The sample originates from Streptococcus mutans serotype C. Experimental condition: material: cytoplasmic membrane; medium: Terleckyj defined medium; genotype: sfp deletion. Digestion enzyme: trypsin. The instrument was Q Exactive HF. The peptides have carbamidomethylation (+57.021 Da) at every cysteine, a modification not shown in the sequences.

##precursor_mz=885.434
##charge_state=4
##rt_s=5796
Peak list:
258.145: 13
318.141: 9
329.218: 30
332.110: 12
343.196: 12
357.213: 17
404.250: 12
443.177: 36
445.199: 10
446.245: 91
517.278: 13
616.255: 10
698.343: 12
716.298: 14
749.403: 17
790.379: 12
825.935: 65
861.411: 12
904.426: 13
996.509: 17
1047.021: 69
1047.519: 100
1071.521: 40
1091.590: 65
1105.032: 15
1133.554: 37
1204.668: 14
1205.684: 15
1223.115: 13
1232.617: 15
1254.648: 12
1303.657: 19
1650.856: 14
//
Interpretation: LSGVVNGIDTDLFDPETDPHLAVHFSKDDLSGK
Chance of being right: 90%
Modified residues: none; Intensity explained: 61%; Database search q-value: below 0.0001; Species: Streptococcus mutans; Residues the ladder does not order: L1-G3, V5-D11, L12-D14, P15-D18, P19-L21, F25-D29, L30-K33
Labelled peaks: y4 at 404.250, y9 at 996.509, y10 +H at 1133.554, y11 +V at 1232.617, y12 +A at 1303.657, y15 +PHL at 1650.856, y15(2+) at 825.935, y19(2+) at 1047.021, y19(3+) at 698.343, b3 +LSG at 258.145, b4 +V at 357.213, b11 at 1071.521, a4 at 329.218, int DTD at 332.110, int SGVV at 343.196, int DPET at 443.177, y19(2+) isotope at 1047.519